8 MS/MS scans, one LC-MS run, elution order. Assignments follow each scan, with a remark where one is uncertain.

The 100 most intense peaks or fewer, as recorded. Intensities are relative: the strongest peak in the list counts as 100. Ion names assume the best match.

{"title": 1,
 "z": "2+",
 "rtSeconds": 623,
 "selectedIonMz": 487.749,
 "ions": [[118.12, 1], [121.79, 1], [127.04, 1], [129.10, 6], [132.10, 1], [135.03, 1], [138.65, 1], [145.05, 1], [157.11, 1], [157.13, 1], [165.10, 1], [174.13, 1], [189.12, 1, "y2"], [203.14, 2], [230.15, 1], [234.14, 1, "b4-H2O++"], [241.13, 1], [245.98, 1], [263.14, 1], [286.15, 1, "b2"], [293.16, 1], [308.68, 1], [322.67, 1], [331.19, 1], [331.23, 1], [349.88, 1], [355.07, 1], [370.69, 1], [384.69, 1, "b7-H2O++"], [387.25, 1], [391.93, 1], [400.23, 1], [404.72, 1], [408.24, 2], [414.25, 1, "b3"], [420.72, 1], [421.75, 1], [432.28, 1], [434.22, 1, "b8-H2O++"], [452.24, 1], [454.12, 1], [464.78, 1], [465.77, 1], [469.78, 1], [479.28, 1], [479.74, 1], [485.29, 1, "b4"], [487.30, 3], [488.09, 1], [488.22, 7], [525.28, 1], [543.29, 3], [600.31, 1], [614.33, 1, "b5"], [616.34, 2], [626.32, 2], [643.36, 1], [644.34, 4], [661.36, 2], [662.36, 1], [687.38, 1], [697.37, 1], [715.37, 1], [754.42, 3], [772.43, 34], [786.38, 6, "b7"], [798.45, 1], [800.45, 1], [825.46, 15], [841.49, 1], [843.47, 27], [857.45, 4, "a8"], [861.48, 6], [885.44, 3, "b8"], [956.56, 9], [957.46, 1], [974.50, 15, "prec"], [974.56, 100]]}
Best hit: REKAEGDVA (prob. 90%)
Another precursor seems to contribute: REKETKAL (2+), giving y1 132.10, y2 203.14, y3 331.23, y4 432.28, b4 543.29, b5 644.34, b6 772.43, b7 843.47

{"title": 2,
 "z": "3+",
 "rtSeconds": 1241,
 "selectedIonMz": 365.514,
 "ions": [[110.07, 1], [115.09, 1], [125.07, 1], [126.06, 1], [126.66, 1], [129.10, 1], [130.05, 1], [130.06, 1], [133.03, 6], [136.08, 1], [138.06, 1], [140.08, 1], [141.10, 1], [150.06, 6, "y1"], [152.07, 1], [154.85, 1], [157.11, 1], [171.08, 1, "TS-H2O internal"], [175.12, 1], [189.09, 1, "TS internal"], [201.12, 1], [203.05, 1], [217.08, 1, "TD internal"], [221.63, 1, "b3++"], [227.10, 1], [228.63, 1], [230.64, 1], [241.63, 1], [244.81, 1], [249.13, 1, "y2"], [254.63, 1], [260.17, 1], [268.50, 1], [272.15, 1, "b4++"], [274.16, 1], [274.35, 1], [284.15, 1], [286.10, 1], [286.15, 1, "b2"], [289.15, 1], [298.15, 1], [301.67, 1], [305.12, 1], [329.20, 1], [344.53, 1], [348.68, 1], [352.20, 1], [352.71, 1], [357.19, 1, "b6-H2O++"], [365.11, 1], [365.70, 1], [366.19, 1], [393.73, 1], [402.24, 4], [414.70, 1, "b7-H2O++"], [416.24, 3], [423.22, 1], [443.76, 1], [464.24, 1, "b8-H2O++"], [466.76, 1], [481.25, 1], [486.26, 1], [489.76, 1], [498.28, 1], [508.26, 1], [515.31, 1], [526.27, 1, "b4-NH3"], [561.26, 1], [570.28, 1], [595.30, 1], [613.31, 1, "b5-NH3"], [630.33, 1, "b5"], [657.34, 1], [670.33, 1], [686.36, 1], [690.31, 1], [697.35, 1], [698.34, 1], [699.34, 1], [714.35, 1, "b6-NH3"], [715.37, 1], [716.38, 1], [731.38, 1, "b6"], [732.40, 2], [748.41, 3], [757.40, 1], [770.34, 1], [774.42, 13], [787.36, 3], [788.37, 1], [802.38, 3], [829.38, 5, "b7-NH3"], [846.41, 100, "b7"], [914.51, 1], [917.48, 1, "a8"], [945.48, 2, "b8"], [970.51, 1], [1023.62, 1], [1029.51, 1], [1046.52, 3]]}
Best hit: RERTSTDVM (prob. 90%)

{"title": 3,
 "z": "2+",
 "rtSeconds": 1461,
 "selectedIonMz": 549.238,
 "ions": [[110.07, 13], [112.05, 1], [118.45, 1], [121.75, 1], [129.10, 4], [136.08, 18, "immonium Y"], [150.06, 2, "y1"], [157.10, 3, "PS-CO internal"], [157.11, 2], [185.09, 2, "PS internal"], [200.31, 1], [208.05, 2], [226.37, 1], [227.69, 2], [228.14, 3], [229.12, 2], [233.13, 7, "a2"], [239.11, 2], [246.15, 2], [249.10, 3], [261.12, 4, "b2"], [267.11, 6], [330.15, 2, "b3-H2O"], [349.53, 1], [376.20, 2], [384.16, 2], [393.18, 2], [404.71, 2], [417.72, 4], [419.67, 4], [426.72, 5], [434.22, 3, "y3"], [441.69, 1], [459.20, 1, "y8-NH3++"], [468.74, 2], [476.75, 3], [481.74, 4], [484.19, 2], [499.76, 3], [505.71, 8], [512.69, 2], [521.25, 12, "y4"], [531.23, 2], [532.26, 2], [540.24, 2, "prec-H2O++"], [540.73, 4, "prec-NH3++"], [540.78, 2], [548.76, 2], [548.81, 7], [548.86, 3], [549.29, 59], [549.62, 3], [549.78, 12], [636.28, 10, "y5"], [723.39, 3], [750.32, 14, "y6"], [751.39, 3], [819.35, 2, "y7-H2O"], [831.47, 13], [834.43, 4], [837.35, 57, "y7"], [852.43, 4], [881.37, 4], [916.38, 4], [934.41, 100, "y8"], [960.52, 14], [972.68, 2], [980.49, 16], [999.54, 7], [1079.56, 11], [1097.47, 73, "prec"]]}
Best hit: YPSNDSRQM (prob. 99%)
Another precursor seems to contribute: HESRQITQV (2+), giving y2 246.15, b2 267.11, b6 751.39, y7 831.47, b7 852.43, y8 960.52, b8 980.49

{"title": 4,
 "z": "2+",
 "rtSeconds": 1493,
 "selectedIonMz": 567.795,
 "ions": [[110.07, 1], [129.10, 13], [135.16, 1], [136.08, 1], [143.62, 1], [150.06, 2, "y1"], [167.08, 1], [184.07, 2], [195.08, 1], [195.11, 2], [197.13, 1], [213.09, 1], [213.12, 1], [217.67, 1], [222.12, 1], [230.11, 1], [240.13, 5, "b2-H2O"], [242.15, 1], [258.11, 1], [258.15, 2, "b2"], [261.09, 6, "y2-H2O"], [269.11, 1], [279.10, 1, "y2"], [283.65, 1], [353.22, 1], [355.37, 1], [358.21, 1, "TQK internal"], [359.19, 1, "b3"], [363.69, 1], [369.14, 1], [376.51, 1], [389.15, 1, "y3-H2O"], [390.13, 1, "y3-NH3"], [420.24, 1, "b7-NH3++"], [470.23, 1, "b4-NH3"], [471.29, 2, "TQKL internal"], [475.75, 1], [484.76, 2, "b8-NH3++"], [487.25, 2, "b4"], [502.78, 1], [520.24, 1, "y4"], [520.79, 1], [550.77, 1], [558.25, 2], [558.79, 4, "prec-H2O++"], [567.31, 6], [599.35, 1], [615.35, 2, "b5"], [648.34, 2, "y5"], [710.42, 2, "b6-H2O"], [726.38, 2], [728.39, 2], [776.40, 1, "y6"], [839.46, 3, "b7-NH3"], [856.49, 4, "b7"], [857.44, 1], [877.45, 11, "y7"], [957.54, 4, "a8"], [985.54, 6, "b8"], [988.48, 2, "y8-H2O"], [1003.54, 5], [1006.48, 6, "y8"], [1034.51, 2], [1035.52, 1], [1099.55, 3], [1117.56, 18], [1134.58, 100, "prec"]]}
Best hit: KETQKLQEM (prob. 99%)

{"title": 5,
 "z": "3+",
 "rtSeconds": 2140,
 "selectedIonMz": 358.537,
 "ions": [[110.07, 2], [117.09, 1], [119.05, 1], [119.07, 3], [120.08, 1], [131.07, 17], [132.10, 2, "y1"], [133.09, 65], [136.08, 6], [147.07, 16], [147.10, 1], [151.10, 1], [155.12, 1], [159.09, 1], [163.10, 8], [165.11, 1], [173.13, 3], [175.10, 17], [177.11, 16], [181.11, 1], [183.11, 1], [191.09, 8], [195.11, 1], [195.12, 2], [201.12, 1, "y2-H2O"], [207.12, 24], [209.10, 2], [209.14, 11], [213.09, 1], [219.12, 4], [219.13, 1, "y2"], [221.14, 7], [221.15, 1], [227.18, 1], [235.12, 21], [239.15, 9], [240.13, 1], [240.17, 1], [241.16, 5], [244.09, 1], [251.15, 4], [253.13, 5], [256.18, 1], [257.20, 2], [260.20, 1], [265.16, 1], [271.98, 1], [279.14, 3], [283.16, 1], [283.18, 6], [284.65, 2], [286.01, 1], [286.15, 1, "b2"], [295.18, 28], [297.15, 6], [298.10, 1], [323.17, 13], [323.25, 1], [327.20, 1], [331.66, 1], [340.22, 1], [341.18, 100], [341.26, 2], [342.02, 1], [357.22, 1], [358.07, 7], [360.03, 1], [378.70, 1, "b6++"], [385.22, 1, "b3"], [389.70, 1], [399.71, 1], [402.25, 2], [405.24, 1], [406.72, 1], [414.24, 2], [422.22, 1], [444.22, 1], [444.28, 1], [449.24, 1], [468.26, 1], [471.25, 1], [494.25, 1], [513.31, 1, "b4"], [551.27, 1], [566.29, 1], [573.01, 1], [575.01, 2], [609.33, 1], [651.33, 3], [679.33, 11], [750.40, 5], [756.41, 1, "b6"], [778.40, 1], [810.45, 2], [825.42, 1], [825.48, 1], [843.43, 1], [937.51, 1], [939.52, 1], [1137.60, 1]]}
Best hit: REVKNEVSL (prob. 80%)

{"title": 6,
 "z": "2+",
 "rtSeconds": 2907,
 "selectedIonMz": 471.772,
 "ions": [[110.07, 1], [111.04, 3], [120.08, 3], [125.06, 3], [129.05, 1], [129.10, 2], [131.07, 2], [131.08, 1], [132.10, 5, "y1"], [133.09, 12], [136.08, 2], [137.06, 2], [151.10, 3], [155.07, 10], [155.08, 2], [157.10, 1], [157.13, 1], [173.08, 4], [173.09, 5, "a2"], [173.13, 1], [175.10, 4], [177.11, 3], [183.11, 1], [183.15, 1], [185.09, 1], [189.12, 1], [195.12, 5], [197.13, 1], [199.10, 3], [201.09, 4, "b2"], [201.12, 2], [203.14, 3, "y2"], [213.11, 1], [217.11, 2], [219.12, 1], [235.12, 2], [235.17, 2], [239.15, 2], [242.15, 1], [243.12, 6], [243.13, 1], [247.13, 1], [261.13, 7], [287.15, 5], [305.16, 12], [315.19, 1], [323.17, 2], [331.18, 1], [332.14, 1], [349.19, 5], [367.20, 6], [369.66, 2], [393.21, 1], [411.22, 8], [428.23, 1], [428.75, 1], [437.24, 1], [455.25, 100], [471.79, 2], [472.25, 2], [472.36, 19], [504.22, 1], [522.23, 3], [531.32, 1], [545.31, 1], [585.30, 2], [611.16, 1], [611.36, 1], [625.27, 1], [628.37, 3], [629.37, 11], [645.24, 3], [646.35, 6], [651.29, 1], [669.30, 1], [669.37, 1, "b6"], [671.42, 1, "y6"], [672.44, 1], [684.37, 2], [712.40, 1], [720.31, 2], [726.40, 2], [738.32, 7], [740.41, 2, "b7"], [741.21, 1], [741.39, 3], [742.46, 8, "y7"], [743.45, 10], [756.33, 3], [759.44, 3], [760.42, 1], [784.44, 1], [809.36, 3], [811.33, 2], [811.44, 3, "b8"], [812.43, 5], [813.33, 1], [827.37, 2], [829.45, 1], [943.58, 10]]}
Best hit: AEAQRLAAI (prob. 90%)

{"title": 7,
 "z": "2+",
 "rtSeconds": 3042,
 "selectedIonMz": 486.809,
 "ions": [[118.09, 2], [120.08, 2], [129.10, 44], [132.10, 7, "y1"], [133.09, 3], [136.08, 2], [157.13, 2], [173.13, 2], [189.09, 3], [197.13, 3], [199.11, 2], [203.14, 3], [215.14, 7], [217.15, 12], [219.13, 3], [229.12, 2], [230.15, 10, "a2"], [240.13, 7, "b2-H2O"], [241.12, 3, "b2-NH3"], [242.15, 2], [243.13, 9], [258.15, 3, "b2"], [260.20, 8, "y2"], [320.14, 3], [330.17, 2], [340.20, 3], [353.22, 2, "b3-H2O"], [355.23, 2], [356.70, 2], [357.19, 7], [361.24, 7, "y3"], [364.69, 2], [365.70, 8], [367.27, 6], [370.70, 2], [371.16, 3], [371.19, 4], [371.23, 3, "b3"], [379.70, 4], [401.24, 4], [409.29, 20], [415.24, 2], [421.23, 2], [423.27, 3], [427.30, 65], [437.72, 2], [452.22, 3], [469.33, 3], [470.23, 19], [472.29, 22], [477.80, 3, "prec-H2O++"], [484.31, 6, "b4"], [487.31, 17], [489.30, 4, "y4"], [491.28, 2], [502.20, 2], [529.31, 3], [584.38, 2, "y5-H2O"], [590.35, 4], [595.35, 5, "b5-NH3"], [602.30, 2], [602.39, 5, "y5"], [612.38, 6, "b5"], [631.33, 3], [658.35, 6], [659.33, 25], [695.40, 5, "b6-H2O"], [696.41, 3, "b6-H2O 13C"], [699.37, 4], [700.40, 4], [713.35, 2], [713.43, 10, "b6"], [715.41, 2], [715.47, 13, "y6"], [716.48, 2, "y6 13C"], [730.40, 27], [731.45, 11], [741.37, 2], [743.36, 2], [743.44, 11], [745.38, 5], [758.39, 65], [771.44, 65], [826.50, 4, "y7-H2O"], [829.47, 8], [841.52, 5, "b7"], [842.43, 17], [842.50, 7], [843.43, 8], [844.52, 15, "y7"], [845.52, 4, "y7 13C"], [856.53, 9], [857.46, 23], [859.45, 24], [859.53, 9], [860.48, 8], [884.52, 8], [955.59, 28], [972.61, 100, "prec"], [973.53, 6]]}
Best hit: KELLQTKL (prob. 90%)
Another precursor seems to contribute: MPSADPRSL (2+), giving y2 219.13, y4 472.29, b5 502.20, y6 658.35, y8 842.43

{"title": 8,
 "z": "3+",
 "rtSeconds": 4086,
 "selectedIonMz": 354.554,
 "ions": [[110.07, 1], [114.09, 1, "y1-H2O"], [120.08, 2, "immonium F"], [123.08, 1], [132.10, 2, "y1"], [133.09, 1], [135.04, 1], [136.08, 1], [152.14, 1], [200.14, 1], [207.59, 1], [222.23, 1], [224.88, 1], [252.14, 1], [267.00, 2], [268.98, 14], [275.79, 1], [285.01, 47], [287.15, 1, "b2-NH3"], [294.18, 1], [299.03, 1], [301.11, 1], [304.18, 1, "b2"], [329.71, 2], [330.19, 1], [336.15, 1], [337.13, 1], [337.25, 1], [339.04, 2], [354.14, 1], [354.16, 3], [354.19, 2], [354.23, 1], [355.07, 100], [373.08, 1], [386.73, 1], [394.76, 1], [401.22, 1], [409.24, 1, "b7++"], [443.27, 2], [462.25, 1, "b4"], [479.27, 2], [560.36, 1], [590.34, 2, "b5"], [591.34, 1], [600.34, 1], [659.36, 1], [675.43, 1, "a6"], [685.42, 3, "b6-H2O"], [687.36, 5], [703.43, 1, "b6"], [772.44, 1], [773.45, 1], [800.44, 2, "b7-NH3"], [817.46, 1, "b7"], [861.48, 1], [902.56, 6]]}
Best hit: FRTGKINLL (prob. 90%)

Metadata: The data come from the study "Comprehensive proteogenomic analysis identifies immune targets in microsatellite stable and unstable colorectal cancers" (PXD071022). Organism: Homo sapiens. Conditions of this sample: material: primary tumor tissue (large intestine); clinical group: colorectal adenocarcinoma; extract: HLA class I peptides (W6/32 immunoprecipitation). These peptides were analyzed without prior protease digestion. Note that the instrument was Orbitrap Ascend.